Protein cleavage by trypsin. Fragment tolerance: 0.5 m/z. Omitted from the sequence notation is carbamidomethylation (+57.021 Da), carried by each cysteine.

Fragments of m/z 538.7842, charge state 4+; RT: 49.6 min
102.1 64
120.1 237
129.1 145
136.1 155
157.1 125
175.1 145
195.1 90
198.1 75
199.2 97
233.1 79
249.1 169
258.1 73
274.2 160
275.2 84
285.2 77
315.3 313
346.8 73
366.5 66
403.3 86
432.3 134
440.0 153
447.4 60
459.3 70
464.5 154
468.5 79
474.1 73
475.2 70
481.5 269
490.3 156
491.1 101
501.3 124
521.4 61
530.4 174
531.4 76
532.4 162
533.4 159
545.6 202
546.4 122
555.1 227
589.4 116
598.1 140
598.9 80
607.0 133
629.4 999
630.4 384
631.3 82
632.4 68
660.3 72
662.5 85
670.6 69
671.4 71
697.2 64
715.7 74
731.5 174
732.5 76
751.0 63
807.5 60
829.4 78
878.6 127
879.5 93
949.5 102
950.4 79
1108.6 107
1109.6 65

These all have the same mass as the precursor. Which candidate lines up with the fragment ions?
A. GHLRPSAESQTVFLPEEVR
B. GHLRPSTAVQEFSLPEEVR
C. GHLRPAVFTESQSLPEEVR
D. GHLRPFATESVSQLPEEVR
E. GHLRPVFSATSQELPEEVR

Choose C, GHLRPAVFTESQSLPEEVR.

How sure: very high, 99%
Assigned peaks: 120.1 (immonium F) | 157.1 (y1-H2O+) | 175.1 (y1+) | 195.1 (b2+) | 274.2 (y2+) | 315.3 (y5++) | 403.3 (y3+) | 440.0 (b8++) | 481.5 (b9-H2O++) | 490.3 (b9++) | 532.4 (y4+) | 555.1 (b10++) | 589.4 (b11-H2O++) | 629.4 (y5+) | 630.4 (y5+ isotope) | 632.4 (b6+) | 662.5 (b12++) | 731.5 (b7+) | 732.5 (b7+ isotope) | 829.4 (y7+) | 878.6 (b8+) | 1108.6 (b10+) | 1109.6 (b10+ isotope)